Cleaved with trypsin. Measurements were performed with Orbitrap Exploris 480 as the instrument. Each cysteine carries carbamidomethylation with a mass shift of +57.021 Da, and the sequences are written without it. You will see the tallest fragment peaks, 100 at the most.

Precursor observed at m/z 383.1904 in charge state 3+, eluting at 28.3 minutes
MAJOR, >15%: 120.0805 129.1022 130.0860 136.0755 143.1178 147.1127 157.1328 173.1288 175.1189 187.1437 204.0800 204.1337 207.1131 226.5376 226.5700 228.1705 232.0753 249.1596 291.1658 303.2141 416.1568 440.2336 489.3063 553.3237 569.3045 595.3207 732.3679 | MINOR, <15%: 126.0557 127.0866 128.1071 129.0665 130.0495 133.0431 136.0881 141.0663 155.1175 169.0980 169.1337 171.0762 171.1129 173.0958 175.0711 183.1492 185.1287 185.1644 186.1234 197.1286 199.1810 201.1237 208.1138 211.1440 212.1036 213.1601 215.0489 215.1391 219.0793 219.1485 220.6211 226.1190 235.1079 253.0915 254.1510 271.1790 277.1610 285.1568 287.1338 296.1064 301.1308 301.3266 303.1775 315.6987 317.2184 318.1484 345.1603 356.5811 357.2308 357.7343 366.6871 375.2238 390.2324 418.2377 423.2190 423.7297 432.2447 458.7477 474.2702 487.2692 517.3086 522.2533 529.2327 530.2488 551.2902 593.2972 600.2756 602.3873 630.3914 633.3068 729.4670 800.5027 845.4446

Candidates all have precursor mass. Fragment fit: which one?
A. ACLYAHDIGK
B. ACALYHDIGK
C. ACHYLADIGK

ACALYHDIGK, choice B. Matched b and y ions: 9 for A, 11 for B and 6 for C.

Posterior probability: 99%
Peak identities: y1 at 147.11 | y2 at 204.13 | y3 at 317.22 | y4 at 432.24 | y5 at 569.30 | y5^2 at 285.16 | y6 at 732.37 | y6^2 at 366.69 | y7 at 845.44 | y8^2 at 458.75 | b2 at 232.08 | y1-H2O at 129.10 | y1-NH3 at 130.09 | y2-H2O at 186.12 | y4-NH3^2 at 208.11 | y5-H2O at 551.29 | y9-NH3^2 at 530.25 | a2 at 204.08 | int(CAL) at 345.16 | int(YHD) at 416.16 | immonium C(cam) at 133.04 | immonium Y at 136.08